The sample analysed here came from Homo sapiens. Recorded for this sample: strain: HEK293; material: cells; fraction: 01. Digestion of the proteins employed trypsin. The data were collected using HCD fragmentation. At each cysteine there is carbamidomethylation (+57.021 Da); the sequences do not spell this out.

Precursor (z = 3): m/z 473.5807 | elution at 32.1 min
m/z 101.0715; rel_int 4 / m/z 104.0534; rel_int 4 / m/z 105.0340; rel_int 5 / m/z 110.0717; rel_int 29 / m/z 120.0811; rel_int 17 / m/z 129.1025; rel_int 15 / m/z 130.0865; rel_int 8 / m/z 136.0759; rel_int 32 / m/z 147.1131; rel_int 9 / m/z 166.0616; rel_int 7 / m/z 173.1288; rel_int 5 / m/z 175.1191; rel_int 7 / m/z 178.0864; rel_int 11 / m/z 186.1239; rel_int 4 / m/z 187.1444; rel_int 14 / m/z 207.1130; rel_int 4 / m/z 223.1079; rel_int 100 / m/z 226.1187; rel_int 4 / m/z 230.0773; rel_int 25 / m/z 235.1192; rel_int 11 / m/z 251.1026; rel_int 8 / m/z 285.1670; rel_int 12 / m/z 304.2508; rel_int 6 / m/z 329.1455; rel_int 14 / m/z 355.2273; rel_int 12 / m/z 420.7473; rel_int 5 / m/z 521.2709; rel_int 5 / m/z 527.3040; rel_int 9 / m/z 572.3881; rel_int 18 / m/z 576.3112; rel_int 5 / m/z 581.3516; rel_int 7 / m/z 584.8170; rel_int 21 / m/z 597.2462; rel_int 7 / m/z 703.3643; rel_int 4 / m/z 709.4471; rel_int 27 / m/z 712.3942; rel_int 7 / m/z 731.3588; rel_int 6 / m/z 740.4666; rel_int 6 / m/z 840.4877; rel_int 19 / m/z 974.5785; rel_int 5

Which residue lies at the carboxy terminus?
The residue is lysine (K).

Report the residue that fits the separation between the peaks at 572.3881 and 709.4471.
The match is histidine (H): gap 137.0590, residue mass 137.0589.

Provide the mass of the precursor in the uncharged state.
By the relation M = (m/z − 1.00728) × 3, M is 1417.720 Da.

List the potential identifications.
SYDNVMHVGLRK [confident]

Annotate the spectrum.
104.0534	M immonium
110.0717	H immonium
129.1025	y1-H2O
130.0865	y1-NH3
136.0759	Y immonium
147.1131	y1
223.1079	a2
230.0773	internal DN
251.1026	b2
329.1455	internal DNV
355.2273	y6^2+
420.7473	y7^2+
527.3040	y9^2+
572.3881	y5
584.8170	y10^2+
709.4471	y6
840.4877	y7